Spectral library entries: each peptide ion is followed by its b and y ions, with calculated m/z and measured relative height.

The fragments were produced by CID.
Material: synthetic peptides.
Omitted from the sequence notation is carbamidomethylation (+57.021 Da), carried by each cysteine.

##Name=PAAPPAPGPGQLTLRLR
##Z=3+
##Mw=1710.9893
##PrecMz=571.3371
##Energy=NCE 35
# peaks
169.097(46) "b2",
175.119(7) "y1",
240.134(105) "b3",
279.198(1) "y4(2+)",
288.203(5) "y2",
329.722(4) "y5(2+)",
337.187(30) "b4",
386.264(5) "y6(2+)",
434.240(8) "b5",
444.304(7) "y3",
450.293(6) "y7(2+)",
478.804(53) "y8(2+)",
505.277(28) "b6",
527.330(16) "y9(2+)",
555.841(29) "y10(2+)",
557.388(23) "y4",
602.330(3) "b7",
604.367(77) "y11(2+)",
639.886(32) "y12(2+)",
658.436(10) "y5",
659.351(7) "b8",
688.412(302) "y13(2+)",
736.938(1000) "y14(2+)",
756.404(24) "b9",
769.446(16) "b16(2+)",
771.520(10) "y6",
772.457(550) "y15(2+)",
807.976(152) "y16(2+)",
813.425(23) "b10",
899.578(5) "y7",
941.484(3) "b11",
956.600(8) "y8",
1053.653(1) "y9",
1054.568(1) "b12",
1207.727(1) "y11"
END

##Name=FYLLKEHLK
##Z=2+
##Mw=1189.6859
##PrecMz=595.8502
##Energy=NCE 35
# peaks
260.197(117) "y2",
311.139(926) "b2",
327.700(19) "y5(2+)",
333.205(3) "b5(2+)",
384.242(19) "y6(2+)",
397.256(197) "y3",
424.223(651) "b3",
440.784(684) "y7(2+)",
466.255(119) "b7(2+)",
522.316(470) "y8(2+)",
522.797(470) "b8(2+)",
526.298(411) "y4",
537.307(164) "b4",
654.393(736) "y5",
665.402(49) "b5",
767.477(919) "y6",
794.445(203) "b6",
880.561(1000) "y7",
931.504(343) "b7",
1043.625(49) "y8",
1044.588(648) "b8"
END

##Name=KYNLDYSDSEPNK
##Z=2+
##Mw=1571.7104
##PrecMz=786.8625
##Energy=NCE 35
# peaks
261.156(60) "y2",
292.166(60) "b2",
345.159(6) "y6(2+)",
358.208(844) "y3",
399.195(8) "b6(2+)",
406.208(30) "b3",
470.206(19) "y8(2+)",
487.251(37) "y4",
500.225(32) "b8(2+)",
519.293(92) "b4",
574.283(882) "y5",
584.262(32) "y10(2+)",
608.262(12) "b10(2+)",
634.320(482) "b5",
641.283(23) "y11(2+)",
689.310(148) "y6",
713.810(35) "b12(2+)",
722.815(346) "y12(2+)",
776.342(333) "y7",
797.383(101) "b6",
884.415(70) "b7",
939.405(932) "y8",
999.442(930) "b8",
1054.432(689) "y9",
1086.474(71) "b9",
1167.516(312) "y10",
1215.516(1000) "b10",
1281.559(521) "y11",
1312.569(30) "b11",
1426.612(112) "b12",
1444.623(569) "y12"
END